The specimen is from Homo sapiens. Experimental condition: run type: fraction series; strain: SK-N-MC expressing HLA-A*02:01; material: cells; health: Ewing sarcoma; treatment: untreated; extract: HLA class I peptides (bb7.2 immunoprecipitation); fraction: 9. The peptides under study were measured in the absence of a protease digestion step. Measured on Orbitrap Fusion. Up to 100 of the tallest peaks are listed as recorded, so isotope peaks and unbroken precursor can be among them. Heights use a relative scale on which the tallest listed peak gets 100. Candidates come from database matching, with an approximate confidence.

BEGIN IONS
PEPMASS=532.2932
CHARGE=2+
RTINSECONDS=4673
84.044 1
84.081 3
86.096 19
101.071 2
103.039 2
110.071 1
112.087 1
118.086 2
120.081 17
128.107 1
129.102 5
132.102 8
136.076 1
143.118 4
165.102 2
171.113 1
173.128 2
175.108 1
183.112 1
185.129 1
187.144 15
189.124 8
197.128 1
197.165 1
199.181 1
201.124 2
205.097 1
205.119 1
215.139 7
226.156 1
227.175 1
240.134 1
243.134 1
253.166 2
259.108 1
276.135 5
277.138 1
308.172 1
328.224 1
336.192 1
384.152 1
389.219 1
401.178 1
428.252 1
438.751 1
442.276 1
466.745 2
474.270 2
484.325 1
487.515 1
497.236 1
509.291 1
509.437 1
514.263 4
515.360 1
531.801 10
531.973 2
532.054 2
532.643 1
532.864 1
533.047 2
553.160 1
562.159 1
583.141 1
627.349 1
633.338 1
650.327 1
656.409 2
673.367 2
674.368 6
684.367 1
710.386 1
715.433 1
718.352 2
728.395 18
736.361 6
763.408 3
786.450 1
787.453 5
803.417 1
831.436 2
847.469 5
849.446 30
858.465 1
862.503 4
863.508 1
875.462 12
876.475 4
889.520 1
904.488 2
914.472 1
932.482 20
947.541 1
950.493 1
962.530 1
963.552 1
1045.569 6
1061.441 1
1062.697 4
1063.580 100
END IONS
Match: TLLREDFGL
Estimated probability: 99%
PTMs: none
Molecular formula: C48H78N12O15
Calculated monoisotopic mass: 1062.5710 Da
Precursor mass error: +0.8 ppm
Matched intensity: 70%
Bonds covered: 7 of 8
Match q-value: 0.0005
Precursor neutral mass: 1062.572 Da
Order not shown by the fragments: E5-D6
Fragment assignments: 132.102 (y1), 189.124 (y2), 336.192 (y3), 736.361 (y6), 849.446 (y7), 962.530 (y8), 215.139 (b2), 328.224 (b3), 484.325 (b4), 728.395 (b6), 875.462 (b7), 932.482 (b8), 466.745 (b8^2+), 171.113 (y2-H2O), 718.352 (y6-H2O), 831.436 (y7-H2O), 197.128 (b2-H2O), 710.386 (b6-H2O), 914.472 (b8-H2O), 187.144 (a2), 847.469 (a7), 904.488 (a8), 1063.580 (parent), 199.181 (int LL-CO), 205.097 (int FG), 227.175 (int LL), 401.178 (int RED), 514.263 (int LRED), 84.044 (imm E-H2O), 86.096 (imm L/I), 112.087 (imm R-NH3), 120.081 (imm F)